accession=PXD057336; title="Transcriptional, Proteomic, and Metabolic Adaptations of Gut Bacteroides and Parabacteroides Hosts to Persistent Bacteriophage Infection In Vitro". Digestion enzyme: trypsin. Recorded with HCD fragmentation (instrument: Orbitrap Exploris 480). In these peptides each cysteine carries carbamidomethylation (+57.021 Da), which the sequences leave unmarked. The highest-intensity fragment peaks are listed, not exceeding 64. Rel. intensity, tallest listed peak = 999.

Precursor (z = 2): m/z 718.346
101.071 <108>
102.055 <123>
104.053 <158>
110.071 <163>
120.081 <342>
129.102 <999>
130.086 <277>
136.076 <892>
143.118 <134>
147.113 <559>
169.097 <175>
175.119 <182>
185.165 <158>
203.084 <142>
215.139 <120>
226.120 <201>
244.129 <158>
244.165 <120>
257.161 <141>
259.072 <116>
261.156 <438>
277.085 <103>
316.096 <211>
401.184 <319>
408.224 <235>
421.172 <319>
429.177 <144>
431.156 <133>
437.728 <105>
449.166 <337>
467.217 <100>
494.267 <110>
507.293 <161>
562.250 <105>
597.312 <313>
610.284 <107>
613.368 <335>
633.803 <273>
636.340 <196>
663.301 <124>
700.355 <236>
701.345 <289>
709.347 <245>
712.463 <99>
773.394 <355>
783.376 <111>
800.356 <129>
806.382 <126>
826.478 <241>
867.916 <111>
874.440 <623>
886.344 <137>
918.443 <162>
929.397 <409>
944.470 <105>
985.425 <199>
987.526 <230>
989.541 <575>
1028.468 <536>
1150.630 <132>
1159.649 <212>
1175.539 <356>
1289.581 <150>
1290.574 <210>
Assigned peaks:
- imm. Q, 101.071
- imm. E, 102.055
- imm. H, 110.071
- imm. F, 120.081
- y1-H2O, 129.102
- y1-NH3, 130.086
- imm. Y, 136.076
- y1, 147.113
- LT internal, 215.139
- y2-NH3, 244.129
- y2, 261.156
- y3, 408.224
- a4, 421.172
- b4-H2O, 431.156
- y7 2+, 437.728
- b4, 449.166
- y8 2+, 494.267
- y4, 507.293
- b5, 562.250
- y5, 636.340
- b6, 663.301
- precursor-H2O 2+, 709.347
- y6, 773.394
- b7, 800.356
- y7, 874.440
- b8, 929.397
- y8, 987.526
- b9, 1028.468
- b10, 1175.539
- b11, 1289.581
- b11 M+1, 1290.574
Shortlist:
- (pyro)-QSSYLTHEVFNK 99%
Mods: cyclisation to pyroglutamate on the N-terminus
Share of listed intensity explained: 60%
Bonds covered: 8 of 11
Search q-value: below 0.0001
Protein: Glycine dehydrogenase (decarboxylating) (gcvP, A0A6N2SGA2)
Location: 466-477
Residues whose order the peaks leave open: Q1-Y4
Looks chimeric with: EM(ox)GIYNVGGPGVVK/2 at m/z 718.37, with b2 277.085, y7 613.368, y9 826.478, y10 989.541, y12 1159.649